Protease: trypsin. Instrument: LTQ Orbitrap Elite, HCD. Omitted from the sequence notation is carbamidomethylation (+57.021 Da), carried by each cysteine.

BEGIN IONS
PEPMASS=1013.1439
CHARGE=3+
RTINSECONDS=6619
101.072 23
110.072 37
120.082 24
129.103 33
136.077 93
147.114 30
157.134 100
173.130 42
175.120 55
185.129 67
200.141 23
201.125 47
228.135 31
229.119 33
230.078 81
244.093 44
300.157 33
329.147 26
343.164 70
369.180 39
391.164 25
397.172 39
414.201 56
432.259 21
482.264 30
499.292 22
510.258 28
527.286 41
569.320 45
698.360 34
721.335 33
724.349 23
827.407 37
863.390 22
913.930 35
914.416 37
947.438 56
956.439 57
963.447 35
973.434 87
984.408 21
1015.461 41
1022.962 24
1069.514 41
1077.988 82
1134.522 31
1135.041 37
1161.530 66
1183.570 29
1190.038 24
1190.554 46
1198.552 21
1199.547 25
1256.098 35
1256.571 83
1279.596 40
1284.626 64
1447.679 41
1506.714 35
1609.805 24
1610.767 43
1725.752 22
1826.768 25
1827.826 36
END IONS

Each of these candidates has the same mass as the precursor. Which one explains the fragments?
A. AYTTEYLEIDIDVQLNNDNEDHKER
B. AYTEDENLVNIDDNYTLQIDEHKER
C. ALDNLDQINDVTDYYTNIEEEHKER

Chosen: C (ALDNLDQINDVTDYYTNIEEEHKER).

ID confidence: very high, 99%
What each peak is: 101.072 -> immonium Q, 110.072 -> immonium H, 136.077 -> immonium Y, 157.134 -> a(2), 173.130 -> internal VT-CO, 175.120 -> y(1), 185.129 -> b(2), 200.141 -> internal NL-CO, 201.125 -> internal VT, 228.135 -> internal NL, 229.119 -> internal LD, 230.078 -> internal DN, 244.093 -> internal DQ, 300.157 -> b(3), 329.147 -> internal NDV, 343.164 -> internal LDN, 397.172 -> b(4)-NH3, 414.201 -> b(4), 432.259 -> y(3), 499.292 -> a(5), 510.258 -> b(5)-NH3, 527.286 -> b(5), 569.320 -> y(4), 698.360 -> y(5), 724.349 -> y(11)++, 827.407 -> y(6), 863.390 -> y(13)++, 913.930 -> y(14)++, 956.439 -> y(7), 963.447 -> y(15)++, 1069.514 -> y(8), 1077.988 -> y(17)++, 1134.522 -> y(18)++, 1183.570 -> y(9), 1190.038 -> y(19)-NH3++, 1198.552 -> y(19)++, 1284.626 -> y(10), 1447.679 -> y(11), 1610.767 -> y(12), 1725.752 -> y(13)